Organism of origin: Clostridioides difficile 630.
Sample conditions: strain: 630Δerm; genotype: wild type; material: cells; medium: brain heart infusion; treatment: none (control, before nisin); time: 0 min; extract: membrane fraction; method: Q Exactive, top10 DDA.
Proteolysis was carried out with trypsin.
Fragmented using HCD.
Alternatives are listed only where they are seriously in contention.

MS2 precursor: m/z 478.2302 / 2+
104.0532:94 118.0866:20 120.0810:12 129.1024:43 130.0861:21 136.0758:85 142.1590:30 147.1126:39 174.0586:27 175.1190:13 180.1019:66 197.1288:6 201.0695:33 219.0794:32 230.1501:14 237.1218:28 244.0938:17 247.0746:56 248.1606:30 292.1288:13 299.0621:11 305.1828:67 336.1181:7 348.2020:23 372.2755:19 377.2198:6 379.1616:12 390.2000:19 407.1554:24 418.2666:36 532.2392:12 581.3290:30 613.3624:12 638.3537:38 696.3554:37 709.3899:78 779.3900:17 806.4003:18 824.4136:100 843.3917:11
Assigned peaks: y1 147.1126, y2 248.1606, y3 305.1828, y4 418.2666, y5 581.3290, y6 638.3537, y7 709.3899, y8 824.4136, b2 247.0746, y1-H2O 129.1024, y1-NH3 130.0861, y2-H2O 230.1501, y8-H2O 806.4003, a2 219.0794, internal DAG 244.0938, internal AGY 292.1288, internal DAGY 407.1554, M immonium 104.0532, Y immonium 136.0758
Putative peptide: MDAGYIGTK, confident
Elemental formula: C41H66N10O14S | Calculated monoisotopic mass: 954.4481 Da | Organism: Clostridioides difficile | Order not shown by the fragments: none